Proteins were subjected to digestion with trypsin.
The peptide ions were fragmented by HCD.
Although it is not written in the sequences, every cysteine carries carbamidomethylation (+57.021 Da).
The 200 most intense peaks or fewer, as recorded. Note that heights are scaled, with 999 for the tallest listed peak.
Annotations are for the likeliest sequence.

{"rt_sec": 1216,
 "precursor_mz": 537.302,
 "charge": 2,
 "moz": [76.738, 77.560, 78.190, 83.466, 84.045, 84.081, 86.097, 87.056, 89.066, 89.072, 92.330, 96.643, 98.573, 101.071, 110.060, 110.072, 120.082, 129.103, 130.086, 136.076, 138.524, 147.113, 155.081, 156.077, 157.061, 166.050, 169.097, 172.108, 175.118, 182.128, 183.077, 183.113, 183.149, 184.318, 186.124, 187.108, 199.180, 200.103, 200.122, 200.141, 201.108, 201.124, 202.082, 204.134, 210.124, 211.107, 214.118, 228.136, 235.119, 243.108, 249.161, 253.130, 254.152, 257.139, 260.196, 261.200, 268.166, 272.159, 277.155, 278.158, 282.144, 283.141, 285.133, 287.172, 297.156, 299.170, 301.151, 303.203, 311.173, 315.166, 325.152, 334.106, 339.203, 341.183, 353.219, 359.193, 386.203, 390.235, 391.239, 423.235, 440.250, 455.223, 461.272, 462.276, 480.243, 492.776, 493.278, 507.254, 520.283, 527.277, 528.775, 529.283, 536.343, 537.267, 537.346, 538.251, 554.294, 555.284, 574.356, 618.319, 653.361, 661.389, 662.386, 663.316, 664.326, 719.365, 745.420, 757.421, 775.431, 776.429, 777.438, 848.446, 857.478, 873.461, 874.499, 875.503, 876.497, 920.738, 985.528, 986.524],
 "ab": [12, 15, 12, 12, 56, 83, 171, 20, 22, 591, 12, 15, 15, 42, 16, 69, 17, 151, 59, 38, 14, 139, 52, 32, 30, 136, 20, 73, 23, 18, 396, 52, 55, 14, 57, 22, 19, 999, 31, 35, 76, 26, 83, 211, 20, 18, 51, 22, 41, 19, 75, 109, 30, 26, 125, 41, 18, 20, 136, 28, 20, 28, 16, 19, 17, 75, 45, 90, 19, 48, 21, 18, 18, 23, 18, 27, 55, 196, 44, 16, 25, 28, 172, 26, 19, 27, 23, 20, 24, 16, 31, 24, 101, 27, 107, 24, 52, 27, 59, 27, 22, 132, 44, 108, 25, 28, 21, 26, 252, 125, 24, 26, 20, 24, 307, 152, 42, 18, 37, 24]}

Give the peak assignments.
y1 +K = 147.113, y2 +G = 204.134, y3 +V = 303.203, y4 +S = 390.235, y5 +A = 461.272, y6 +L = 574.356, y7 +S = 661.389, y8 +N = 775.431, y9 +V = 874.499, b2 +AQ = 200.103, b3 +V = 299.170, y1-H2O = 129.103, y1-NH3 = 130.086, y2-H2O = 186.124, y2-NH3 = 187.108, y8-H2O = 757.421, y9-NH3 = 857.478, y10-NH3 = 985.528, y10-H2O 2+ = 492.776, b2-NH3 = 183.077, b3-NH3 = 282.144, a2 = 172.108, internal-SL-H2O = 183.113, internal-QV-CO = 200.141, internal-SL = 201.124, internal-NS = 202.082, internal-VN = 214.118, internal-QV = 228.136, internal-SLA-H2O = 254.152, internal-SLA = 272.159, internal-VNS-H2O = 283.141, internal-NSL-H2O = 297.156, internal-VNS = 301.151, internal-NSL = 315.166, internal-SLAS = 359.193, internal-NSLA = 386.203, immonium Q-NH3 = 84.045, immonium K-NH3 = 84.081, immonium L/I = 86.097, immonium N = 87.056, immonium Q = 101.071, b2 isotope = 201.108, y4 isotope = 391.239, y5 isotope = 462.276, y10-H2O 2+ isotope = 493.278, y7 isotope = 662.386, y8 isotope = 776.429, y8 2nd isotope = 777.438, y9 isotope = 875.503, y10-NH3 isotope = 986.524

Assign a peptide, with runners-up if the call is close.
AQVNSLASVGK [0.99]